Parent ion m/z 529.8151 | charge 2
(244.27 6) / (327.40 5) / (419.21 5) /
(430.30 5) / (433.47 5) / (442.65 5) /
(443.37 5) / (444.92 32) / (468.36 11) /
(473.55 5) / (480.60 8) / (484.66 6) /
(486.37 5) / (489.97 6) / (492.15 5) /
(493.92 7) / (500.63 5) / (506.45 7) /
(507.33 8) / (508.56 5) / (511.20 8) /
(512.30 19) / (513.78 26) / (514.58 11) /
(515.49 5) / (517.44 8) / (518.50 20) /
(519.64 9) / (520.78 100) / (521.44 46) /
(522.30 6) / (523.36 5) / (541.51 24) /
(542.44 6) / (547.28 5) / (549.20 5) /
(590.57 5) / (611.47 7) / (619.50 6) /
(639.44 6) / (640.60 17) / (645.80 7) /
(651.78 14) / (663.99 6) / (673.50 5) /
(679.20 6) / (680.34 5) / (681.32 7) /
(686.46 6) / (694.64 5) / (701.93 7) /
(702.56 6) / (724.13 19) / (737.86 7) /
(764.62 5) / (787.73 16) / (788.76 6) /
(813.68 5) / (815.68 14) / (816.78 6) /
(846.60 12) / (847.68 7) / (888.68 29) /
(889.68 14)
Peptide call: AVTFVPSIPK
ID confidence: 99%
Elemental formula: C51H83N11O13
Error: -1.4 ppm
Explained intensity: 43%
Neutral mass: 1057.616 Da
Residues the ladder does not order: A1-V2, P6-S7, P9-K10
Labelled peaks:
y8^2	444.92
b5	518.50
b5 isotope	519.64
precursor-H2O^2	520.78
y5	541.51
y5 isotope	542.44
y6	640.60
b7	702.56
y7	787.73
y7 isotope	788.76
b8	815.68
b8 isotope	816.78
y8	888.68
y8 isotope	889.68

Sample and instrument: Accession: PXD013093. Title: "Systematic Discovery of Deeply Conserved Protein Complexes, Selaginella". The sample derives from Selaginella moellendorffii. Experimental condition: run type: fraction series; material: green tissue; extract: native protein extract, size exclusion chromatography; fraction: SEC fraction 04. Digestion protease: trypsin. Mass spectrometer: Orbitrap Fusion Lumos. Fragment m/z values are accurate only to about 0.5.